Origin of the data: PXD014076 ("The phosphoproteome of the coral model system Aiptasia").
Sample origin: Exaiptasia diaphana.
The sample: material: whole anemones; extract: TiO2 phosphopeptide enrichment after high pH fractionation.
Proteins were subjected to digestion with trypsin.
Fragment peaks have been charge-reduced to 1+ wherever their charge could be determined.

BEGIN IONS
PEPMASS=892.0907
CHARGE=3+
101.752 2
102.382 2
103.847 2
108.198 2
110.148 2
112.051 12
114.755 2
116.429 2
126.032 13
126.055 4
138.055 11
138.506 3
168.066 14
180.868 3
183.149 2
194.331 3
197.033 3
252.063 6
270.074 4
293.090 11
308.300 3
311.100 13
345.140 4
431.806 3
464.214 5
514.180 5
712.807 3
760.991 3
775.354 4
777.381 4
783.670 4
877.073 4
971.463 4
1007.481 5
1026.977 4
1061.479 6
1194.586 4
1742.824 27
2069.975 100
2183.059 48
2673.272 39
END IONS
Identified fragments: 345.140 [b4] | 775.354 [y7] | 971.463 [y19(2+)] | 1026.977 [y21-17(2+)] | 1061.479 [y10] | 1742.824 [y17] | 2069.975 [y21] | 2183.059 [y22]
Match: ASEGFIGAQAGPGKDQVASQAGDHYGR
Chance of being right: 0.90
Calculated mass: 2673.2532 Da
Mass error: -1.1 ppm
Neutral mass: 2673.250 Da